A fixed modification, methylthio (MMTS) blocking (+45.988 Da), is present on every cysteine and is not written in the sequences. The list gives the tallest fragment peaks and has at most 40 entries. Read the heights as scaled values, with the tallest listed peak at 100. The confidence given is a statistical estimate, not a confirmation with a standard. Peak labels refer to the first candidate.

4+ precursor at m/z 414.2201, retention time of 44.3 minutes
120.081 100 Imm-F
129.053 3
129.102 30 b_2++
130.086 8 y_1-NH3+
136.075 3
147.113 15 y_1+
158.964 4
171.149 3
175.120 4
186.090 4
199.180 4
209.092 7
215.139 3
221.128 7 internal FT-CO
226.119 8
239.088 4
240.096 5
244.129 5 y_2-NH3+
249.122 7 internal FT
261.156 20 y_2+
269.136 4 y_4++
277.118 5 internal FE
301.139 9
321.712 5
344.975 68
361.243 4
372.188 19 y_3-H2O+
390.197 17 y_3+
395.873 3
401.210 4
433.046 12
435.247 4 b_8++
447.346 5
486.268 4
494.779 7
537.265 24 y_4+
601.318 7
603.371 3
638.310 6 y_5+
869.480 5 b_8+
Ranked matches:
1) KKIEQQGGFTFENK, probability 0.99
Share of listed intensity explained: 60% | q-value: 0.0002 | Organism: Homo sapiens | Stretches of unproven order: I3-G8

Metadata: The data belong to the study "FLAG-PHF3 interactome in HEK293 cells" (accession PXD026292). The biological source of the sample is Homo sapiens. The sample: strain: HEK293T; material: cells (anti-FLAG immunoprecipitate); time: 48 h after transfection; extract: glycine eluate, trypsin digest. Peptides were generated by digestion with trypsin. Instrument: Q Exactive, HCD.